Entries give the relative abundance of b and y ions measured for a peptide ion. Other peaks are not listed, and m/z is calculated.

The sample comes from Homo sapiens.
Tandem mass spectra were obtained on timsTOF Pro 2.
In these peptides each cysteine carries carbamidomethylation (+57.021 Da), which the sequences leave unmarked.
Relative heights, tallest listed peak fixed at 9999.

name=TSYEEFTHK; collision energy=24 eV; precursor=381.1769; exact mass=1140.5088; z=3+
#m/z Relative Annotation
385.219 9999 y3+
477.222 9545 y7++
520.738 6059 y8++
532.288 5756 y4+
790.373 5756 y6+
284.172 3332 y2+
661.330 3181 y5+

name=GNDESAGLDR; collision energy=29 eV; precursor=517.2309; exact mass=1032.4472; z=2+
#m/z Relative Annotation
618.321 9999 y6+
747.363 4719 y7+
531.289 4606 y5+
460.251 4157 y4+
287.099 2810 b3+
862.390 1124 y8+

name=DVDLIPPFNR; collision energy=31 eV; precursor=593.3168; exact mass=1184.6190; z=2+
#m/z Relative Annotation
630.336 9999 y5+
330.130 6132 b3+
443.214 1871 b4+
533.283 1498 y4+
743.420 1479 y6+
971.531 909 y8+
556.298 873 b5+
215.103 677 b2+
436.230 517 y3+
856.504 428 y7+

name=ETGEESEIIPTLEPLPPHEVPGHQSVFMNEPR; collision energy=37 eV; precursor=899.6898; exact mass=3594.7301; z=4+
#m/z Relative Annotation
546.204 9999 b5+
793.366 8168 y6+
813.888 7743 y14++
515.257 7182 y4+
1084.539 7182 y19++
490.237 6196 y8++
979.471 6196 y17++
554.266 6054 y9++
231.098 5634 b2+
762.279 5351 b7+
988.447 4929 b9+
979.467 4506 y8+
875.363 3520 b8+
1299.631 3381 b12+
417.162 3239 b4+
646.298 2817 y5+
1244.584 1691 y10+
1186.547 1549 b11+
633.236 1409 b6+
1107.525 1409 y9+
1148.073 1409 b21++

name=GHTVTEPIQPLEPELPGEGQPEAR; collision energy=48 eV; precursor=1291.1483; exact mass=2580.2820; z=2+
#m/z Relative Annotation
963.489 9999 b9+
940.448 7690 y9+
296.135 6347 b3+
657.331 5771 y6+
395.204 4614 b4+
625.294 4231 b6+
1279.628 4231 y12+
472.251 2115 y4+

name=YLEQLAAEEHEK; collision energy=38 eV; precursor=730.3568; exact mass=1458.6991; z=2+
#m/z Relative Annotation
277.155 9999 b2+
926.458 3332 y8+
413.214 2932 y3+
671.299 1333 y5+
718.377 1333 b6+

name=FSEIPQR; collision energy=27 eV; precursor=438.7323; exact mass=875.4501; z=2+
#m/z Relative Annotation
729.389 9999 y6+
400.230 9687 y3+
364.150 6874 b3+
642.357 6874 y5+
303.178 6249 y2+
513.314 6249 y4+

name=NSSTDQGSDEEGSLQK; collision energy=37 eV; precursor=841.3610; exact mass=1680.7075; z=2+
#m/z Relative Annotation
790.394 9999 y7+
633.247 9301 b6+
661.352 6044 y6+
505.189 5580 b5+
1049.475 5580 y10+
390.162 5117 b4+
1407.551 4882 b14+
992.453 2558 y9+

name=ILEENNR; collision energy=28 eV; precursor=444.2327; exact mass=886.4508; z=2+
#m/z Relative Annotation
661.290 9999 y5+
532.247 6083 y4+
774.374 5512 y6+
403.205 1940 y3+
599.304 1255 b5+

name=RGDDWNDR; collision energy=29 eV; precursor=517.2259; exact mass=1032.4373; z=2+
#m/z Relative Annotation
444.184 9999 b4+
329.157 5493 b3+
590.268 3147 y4+
404.189 2346 y3+
820.322 2160 y6+
859.333 1666 b7+
877.344 1543 y7+
705.295 1357 y5+
744.306 1357 b6+
630.263 679 b5+